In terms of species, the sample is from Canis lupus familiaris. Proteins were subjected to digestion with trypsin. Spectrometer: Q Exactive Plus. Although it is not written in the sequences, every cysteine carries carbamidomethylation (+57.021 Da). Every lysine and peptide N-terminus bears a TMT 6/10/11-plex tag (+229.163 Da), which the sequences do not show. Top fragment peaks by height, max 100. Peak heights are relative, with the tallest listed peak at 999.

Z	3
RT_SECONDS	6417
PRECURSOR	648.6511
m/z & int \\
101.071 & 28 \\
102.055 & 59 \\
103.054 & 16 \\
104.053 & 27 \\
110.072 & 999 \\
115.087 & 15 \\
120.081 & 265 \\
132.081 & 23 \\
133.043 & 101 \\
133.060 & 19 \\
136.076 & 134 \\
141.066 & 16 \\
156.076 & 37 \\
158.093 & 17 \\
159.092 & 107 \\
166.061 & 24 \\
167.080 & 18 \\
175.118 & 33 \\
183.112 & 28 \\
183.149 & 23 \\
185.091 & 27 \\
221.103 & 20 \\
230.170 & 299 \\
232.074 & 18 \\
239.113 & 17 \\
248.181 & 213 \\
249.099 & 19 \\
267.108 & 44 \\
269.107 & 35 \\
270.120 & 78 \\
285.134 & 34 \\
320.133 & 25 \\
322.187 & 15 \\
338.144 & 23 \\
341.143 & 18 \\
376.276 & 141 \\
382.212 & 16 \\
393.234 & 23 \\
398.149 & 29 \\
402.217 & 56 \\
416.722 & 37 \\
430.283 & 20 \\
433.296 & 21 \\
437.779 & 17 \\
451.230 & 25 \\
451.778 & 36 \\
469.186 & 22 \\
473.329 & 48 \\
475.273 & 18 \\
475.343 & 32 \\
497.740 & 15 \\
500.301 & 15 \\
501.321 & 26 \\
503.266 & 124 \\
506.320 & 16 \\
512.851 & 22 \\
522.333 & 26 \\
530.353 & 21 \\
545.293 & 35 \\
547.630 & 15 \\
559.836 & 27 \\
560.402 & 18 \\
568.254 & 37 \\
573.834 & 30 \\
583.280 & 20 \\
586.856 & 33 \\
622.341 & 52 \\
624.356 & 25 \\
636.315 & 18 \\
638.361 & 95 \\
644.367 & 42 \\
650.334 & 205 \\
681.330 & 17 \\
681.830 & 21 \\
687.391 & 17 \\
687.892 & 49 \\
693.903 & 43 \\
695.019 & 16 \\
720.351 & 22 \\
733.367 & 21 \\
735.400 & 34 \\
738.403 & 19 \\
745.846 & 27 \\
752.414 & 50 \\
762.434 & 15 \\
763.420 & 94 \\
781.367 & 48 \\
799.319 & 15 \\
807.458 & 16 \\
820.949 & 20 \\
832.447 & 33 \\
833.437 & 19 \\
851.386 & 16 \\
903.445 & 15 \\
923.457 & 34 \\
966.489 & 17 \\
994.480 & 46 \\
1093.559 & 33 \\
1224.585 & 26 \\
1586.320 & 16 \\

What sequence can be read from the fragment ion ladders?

Neutral mass 1942.931 Da (precursor m/z 648.6511, 3+).

y ladder (C-terminus first), start = water + proton (19.018):
y1 133.060: +114.042 = N
y2 270.120: +137.060 = H
y ion 583.280: +313.160 = a stretch of undetermined residues
y ion 720.351: +137.071 = H
y ion 851.386: +131.035 = M
Beyond the last y ion, up to the whole peptide (MH+): 1092.55 = a stretch of undetermined residues

b series read N-terminus first; origin at a proton (1.007):
b2 402.217: +401.210 = tentatively D + G, after taking off the terminal +229.16, order unknown
b3 503.266: +101.049 = T
b4 650.334: +147.068 = F
b5 763.420: +113.086 = L/I
b6 923.457: +160.037 = C(+57.02)
b7 994.480: +71.023 = A
b8 1093.559: +99.079 = V
b9 1224.585: +131.026 = M

Together the steps give {401.210}TFLCAVMH{313.160}HN, with each open stretch written as its mass. Read L as L or I.

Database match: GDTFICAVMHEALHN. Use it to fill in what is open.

The gap of 401.210 is [+229.1629]-GD, calculated 401.211.
The gap of 313.160 is EAL, calculated 313.164.
The peptide's calculated mass is 1942.923 Da.

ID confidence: very high, 99%
Peak assignments: 110.072 = immonium H; 230.170 = cleaved tag; 120.081 = immonium F; 650.334 = b4; 503.266 = b3; 133.043 = immonium C(cam); 763.420 = b5; 270.120 = y2; 102.055 = immonium E; 402.217 = b2; 622.341 = a4; 781.367 = b12²⁺; 994.480 = b7; 267.108 = int(HE); 269.107 = int(MH); 923.457 = b6; 1093.559 = b8; 398.149 = int(MHE); 745.846 = b11²⁺; 104.053 = immonium M; 1224.585 = b9; 451.230 = int(HEAL); 320.133 = int(HEA-H2O); 338.144 = int(HEA); 720.351 = y6; 469.186 = int(MHEA); 681.830 = b10²⁺ 13C; 583.280 = y5; 133.060 = y1; 249.099 = int(HE-H2O); 475.273 = a3; 232.074 = int(CA); 239.113 = int(HE-CO); 681.330 = b10²⁺; 966.489 = a7; 851.386 = y7; 322.187 = int(ALH)